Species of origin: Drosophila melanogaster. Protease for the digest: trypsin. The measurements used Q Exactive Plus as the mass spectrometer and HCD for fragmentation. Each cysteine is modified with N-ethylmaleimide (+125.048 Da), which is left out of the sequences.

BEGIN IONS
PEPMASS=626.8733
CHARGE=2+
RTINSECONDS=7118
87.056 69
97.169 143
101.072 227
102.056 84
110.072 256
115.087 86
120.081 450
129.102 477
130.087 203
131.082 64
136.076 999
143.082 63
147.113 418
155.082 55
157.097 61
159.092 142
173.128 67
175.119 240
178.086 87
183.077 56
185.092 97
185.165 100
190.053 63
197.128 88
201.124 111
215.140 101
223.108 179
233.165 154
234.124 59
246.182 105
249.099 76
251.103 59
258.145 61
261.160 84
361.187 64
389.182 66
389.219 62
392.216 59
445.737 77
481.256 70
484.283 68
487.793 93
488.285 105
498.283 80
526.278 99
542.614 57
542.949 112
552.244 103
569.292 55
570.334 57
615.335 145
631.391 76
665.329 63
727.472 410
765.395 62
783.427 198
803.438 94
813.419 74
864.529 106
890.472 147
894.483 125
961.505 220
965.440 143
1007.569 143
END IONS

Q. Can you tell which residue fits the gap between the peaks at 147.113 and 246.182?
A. The distance between the peaks is 99.069, which fits the residue mass of valine (V), 99.068.

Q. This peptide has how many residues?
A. Residue count: 11.

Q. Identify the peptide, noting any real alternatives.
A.
* LFQHPSLAIVK | 99%

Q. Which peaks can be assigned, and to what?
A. 101.072 (imm. Q) | 110.072 (imm. H) | 120.081 (imm. F) | 129.102 (y1-H2O) | 130.087 (y1-NH3) | 147.113 (y1) | 233.165 (a2) | 246.182 (y2) | 261.160 (b2) | 389.219 (b3) | 487.793 (y9-H2O 2+) | 488.285 (y9-NH3 2+) | 498.283 (a4) | 526.278 (b4) | 570.334 (y10 2+) | 727.472 (y7) | 864.529 (y8) | 894.483 (b8) | 1007.569 (b9)

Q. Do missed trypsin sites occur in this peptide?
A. Missed sites: 0.

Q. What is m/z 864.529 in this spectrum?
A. The signal at m/z 864.529 is annotated y8: the last 8 residues (HPSLAIVK), charge 1+.